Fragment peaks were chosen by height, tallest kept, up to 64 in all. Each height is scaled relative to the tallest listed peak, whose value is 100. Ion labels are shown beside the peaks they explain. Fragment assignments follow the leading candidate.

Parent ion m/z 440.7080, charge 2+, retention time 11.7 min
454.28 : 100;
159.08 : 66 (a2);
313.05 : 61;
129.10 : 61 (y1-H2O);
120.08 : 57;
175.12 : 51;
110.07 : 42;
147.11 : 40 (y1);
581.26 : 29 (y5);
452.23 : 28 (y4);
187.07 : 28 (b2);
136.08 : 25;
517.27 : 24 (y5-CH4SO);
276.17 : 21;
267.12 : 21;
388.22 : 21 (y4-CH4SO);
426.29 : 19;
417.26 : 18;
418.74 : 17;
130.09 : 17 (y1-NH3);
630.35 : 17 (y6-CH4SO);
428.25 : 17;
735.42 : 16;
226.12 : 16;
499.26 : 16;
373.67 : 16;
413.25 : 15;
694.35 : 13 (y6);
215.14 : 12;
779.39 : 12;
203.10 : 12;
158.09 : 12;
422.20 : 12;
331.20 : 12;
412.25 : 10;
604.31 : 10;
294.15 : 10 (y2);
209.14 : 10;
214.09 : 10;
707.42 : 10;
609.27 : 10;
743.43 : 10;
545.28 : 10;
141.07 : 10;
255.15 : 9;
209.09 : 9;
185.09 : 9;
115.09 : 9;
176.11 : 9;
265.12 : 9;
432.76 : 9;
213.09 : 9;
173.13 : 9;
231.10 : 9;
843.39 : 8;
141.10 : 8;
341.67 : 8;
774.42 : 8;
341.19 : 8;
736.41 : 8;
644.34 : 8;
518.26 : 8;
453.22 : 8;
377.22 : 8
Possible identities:
  DALESAM(+15.99)K, 0.99
Theoretical neutral mass: 879.4008 Da
Share of listed intensity explained: 29%
Neutral mass: 879.401 Da

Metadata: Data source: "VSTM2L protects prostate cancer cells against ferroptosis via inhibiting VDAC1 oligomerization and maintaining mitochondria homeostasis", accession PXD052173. Derived from Homo sapiens. Recorded for this sample: strain: LNCaP; material: cells; health: prostate cancer; genotype: overexpression of 3xFlag-VSTM2L; treatment: anti-Flag pull-down of VSTM2L; extract: anti-Flag immunoprecipitate, gel bands. Digestion: trypsin. Spectra from Q Exactive HF, fragmentation method HCD.